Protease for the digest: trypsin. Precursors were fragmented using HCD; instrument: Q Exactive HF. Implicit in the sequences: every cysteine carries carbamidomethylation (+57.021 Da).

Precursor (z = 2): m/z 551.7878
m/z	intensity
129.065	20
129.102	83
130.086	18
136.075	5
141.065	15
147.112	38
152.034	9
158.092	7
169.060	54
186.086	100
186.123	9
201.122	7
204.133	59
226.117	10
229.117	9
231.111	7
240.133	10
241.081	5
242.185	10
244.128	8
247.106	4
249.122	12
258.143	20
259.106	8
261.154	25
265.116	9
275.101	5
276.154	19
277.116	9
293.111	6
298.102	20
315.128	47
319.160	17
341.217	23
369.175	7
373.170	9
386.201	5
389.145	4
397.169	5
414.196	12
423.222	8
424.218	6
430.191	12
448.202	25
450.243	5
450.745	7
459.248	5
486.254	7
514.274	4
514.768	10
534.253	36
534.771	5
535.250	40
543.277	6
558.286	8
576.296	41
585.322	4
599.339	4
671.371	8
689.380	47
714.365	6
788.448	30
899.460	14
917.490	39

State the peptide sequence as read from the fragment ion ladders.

Neutral precursor mass: 1101.561 Da, from m/z 551.7878 at charge 2+.

For the y series, read from the C-terminus and start from water plus a proton (19.018):
y1 147.112: +128.094 = K
y2 204.133: +57.021 = G
y3 319.160: +115.027 = D
y4 448.202: +129.042 = E
y5 576.296: +128.094 = K
y6 689.380: +113.084 = L/I
y7 788.448: +99.068 = V
y8 917.490: +129.042 = E
Beyond the last y ion, up to the whole peptide (MH+): 185.08 = a gap that fits A + N, or G + Q (order open)

Here is the b series, read from the N-terminus and starting from a proton (1.007):
b2 186.086: +185.079 = a gap that fits A + N, or G + Q (order open)
b3 315.128: +129.042 = E
b4 414.196: +99.068 = V

Reading, N- to C-terminus: [185.079 Da]EVLKEDGK (unresolved stretches are given as masses). L is written for L/I.

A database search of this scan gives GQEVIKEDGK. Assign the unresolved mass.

The gap of 185.079 is GQ, calculated 185.080.
Whole peptide: calculated 1101.567 Da, measured 1101.561.

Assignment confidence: near certain, 99%
Fragment matches: [(129.102, "y1-H2O"), (130.086, "y1-NH3"), (147.112, "y1"), (158.092, "a2"), (169.060, "b2-NH3"), (186.086, "b2"), (186.123, "y2-H2O"), (201.122, "internal-EV-CO"), (204.133, "y2"), (229.117, "internal-EV"), (240.133, "internal-KE-H2O"), (242.185, "internal-IK"), (258.143, "internal-KE"), (298.102, "b3-NH3"), (315.128, "b3"), (319.160, "y3"), (373.170, "internal-KED"), (386.201, "a4"), (397.169, "b4-NH3"), (414.196, "b4"), (430.191, "y4-H2O"), (448.202, "y4"), (450.243, "y8-H2O++"), (459.248, "y8++"), (486.254, "internal-IKED"), (514.274, "y9-H2O++"), (514.768, "y9-NH3++"), (543.277, "prec-NH3++"), (558.286, "y5-H2O"), (576.296, "y5"), (671.371, "y6-H2O"), (689.380, "y6"), (788.448, "y7"), (917.490, "y8")]